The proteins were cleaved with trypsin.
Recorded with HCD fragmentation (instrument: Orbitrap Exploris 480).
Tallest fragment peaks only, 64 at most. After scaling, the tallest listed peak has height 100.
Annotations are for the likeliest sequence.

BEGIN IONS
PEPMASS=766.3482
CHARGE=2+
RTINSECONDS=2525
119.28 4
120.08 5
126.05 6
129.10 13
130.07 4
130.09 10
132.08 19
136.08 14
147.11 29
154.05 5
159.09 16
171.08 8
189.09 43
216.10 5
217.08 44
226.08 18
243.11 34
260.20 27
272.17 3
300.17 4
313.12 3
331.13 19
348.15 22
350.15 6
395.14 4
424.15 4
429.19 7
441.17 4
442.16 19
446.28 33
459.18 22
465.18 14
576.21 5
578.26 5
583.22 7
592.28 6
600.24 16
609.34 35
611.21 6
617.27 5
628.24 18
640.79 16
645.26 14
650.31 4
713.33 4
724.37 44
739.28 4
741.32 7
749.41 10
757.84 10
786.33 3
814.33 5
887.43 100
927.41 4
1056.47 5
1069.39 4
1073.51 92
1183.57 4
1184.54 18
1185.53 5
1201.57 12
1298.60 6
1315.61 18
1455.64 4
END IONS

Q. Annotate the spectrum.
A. 147.11 y1+ | 260.20 y2+ | 446.28 y3+ | 609.34 y4+ | 724.37 y5+ | 887.43 y6+ | 1073.51 y7+ | 1201.57 y8+ | 1315.61 y9+ | 217.08 b2+ | 331.13 b3+ | 459.18 b4+ | 645.26 b5+ | 129.10 y1-H2O+ | 130.09 y1-NH3+ | 1184.54 y8-NH3+ | 592.28 y8-H2O++ | 313.12 b3-H2O+ | 441.17 b4-H2O+ | 442.16 b4-NH3+ | 628.24 b5-NH3+ | 1069.39 b8-NH3+ | 189.09 a2+ | 617.27 a5+ | 757.84 precursor-NH3++ | 243.11 int NQ | 272.17 int WL-CO | 300.17 int WL | 350.15 int WY | 429.19 int NQW | 465.18 int WYD | 578.26 int DYWL | 136.08 Y immonium | 159.09 W immonium

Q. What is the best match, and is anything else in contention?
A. SENQWYDYWLK (99%)

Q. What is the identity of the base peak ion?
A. It is y6+ at m/z 887.43: the last 6 residues (YDYWLK), charge 1+.

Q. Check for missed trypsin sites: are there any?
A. No missed sites.

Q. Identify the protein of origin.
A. Valine--tRNA ligase (valS, F0RAM1, Cellulophaga lytica), residues 12 to 22.